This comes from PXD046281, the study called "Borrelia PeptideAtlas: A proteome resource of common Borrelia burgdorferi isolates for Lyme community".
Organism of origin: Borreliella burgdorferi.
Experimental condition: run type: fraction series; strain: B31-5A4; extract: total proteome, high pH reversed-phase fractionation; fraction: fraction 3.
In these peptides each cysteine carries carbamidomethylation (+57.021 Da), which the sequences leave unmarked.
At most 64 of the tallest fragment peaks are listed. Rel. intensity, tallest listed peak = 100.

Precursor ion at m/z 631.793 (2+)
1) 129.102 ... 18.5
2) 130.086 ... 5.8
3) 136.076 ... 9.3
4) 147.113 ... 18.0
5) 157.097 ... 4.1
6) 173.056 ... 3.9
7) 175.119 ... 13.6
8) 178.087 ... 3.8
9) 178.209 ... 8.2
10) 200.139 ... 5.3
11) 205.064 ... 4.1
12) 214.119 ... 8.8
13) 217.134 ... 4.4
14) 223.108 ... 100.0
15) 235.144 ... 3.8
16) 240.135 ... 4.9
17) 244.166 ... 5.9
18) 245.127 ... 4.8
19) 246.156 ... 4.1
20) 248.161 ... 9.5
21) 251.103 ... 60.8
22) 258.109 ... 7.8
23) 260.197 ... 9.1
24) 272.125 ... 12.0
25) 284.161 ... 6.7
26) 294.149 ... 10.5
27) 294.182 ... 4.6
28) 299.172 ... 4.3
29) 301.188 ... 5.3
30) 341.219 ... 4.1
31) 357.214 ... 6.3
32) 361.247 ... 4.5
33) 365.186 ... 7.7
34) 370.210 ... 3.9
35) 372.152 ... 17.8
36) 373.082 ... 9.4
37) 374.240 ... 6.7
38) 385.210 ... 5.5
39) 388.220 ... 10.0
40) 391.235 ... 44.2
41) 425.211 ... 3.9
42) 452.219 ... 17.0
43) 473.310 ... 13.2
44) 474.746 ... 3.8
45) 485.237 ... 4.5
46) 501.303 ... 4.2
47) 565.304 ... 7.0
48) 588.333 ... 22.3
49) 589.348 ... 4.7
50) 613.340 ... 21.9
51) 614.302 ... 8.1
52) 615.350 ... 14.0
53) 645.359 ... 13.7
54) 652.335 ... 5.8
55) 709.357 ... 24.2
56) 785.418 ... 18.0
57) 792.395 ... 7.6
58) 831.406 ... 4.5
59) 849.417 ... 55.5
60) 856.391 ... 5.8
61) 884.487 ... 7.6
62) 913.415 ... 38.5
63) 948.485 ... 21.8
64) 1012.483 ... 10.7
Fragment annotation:
y1+ +K 147.113
y2+ +M[Oxidation] 294.149
y3+ +A 365.186
y4+ +S 452.219
y5+ +I 565.304
y6+ +S 652.335
y7+ +G 709.357
y8+ +M[Oxidation] 856.391
y9+ +G 913.415
y10+ +V 1012.483
b2+ +SY 251.103
y1-H2O+ 129.102
y1-NH3+ 130.086
y3-CH4SO+ 301.188
y4-CH4SO+ 388.220
y5-CH4SO+ 501.303
y6-CH4SO+ 588.333
y7-CH4SO+ 645.359
y8-CH4SO+ 792.395
y9-CH4SO+ 849.417
y10-CH4SO+ 948.485
a2+ 223.108
imm. Y 136.076
What it could be:
* SYVGM[Oxidation]GSISAM[Oxidation]K (very high, 99%)
Modified residues: oxidation on M5 and oxidation on M11 | Elemental formula: C52H87N13O19S2 | Calculated monoisotopic mass: 1261.5683 Da | Matched intensity: 59% | Bond coverage: 10 of 11 | Order taken from the database: S1-Y2